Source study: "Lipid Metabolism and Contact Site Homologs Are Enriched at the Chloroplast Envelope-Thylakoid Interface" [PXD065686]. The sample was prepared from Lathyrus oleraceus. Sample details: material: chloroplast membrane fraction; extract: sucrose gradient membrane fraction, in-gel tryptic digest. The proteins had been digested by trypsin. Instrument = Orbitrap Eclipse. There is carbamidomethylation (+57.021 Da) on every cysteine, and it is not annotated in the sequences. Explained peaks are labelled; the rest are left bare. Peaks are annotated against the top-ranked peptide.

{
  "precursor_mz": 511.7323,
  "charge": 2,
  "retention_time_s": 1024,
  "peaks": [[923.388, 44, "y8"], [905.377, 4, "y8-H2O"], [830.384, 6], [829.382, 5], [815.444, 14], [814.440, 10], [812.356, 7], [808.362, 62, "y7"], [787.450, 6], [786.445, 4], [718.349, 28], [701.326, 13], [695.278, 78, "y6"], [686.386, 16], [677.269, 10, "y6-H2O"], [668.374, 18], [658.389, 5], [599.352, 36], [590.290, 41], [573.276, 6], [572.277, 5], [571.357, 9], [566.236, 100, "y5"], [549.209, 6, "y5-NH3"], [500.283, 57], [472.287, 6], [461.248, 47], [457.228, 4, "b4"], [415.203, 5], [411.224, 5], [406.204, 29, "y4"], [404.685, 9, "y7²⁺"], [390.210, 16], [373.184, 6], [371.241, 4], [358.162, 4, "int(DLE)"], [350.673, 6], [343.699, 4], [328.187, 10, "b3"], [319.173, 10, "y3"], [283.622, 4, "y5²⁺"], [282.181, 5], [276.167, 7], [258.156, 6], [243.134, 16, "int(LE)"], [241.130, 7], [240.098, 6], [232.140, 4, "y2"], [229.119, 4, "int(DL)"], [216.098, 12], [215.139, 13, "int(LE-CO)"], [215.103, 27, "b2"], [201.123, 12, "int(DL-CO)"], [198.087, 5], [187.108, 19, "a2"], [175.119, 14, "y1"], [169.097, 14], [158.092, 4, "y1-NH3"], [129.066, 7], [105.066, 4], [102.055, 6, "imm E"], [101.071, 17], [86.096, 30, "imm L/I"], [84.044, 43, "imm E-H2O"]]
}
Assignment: VDLECSSGR
Match probability: 0.99
Elemental formula: C39H67N13O17S; Theoretical neutral mass: 1021.4499 Da; Share of listed intensity explained: 54%; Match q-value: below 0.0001; Organism: Pisum sativum
Likely interfering peptide: TRLEVSQQEANTR, charge 3, m/z 511.27; its peaks: b2 (258.156), y2 (276.167), b3 (371.241), y3 (390.210), y4 (461.248), b4 (500.283), y5 (590.290), b5 (599.352), b6 (686.386), y6 (718.349), b7 (814.440)